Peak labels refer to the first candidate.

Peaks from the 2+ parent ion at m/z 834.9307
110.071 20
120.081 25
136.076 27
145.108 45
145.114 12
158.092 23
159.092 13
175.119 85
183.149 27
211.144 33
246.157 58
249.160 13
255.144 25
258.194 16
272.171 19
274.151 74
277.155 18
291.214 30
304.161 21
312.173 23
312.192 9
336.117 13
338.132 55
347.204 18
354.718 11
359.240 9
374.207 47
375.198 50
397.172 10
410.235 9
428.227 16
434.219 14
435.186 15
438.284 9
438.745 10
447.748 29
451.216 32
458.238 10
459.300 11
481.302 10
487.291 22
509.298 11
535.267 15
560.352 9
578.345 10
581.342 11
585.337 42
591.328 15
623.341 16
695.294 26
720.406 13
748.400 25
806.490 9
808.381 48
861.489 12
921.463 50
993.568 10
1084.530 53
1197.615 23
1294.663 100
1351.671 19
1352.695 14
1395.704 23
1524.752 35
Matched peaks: 136.076 [imm. Y], 145.108 [cleaved tag], 158.092 [y1-NH3], 175.119 [y1], 183.149 [int PL-CO], 211.144 [int PL], 246.157 [a1], 249.160 [int LY-CO], 274.151 [b1], 277.155 [int LY], 312.192 [int TPL], 347.204 [a2], 374.207 [int PLY], 375.198 [b2], 434.219 [y4], 487.291 [int PLYI], 535.267 [y5], 585.337 [b4], 695.294 [y6], 720.406 [a5], 748.400 [b5], 808.381 [y7], 861.489 [b6], 921.463 [y8], 1084.530 [y9], 1197.615 [y10], 1294.663 [y11], 1395.704 [y12]
Candidates:
#1 [iTRAQ4plex]-ETPLYILC[Carbamidomethyl]TAGMR (99%)
Modified residues: an iTRAQ 4-plex tag on the N-terminus and carbamidomethylation on C8; Monoisotopic mass: 1667.8497 Da; Mass error: -1.7 ppm; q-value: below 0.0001; Observed mass: 1667.847 Da

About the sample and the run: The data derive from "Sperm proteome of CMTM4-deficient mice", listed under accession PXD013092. Species sampled: Mus musculus. Sample conditions: material: sperm; itraq mix: Cmtm4 knockout and wild type. Peptides were generated by digestion with trypsin. MS instrument: Q Exactive.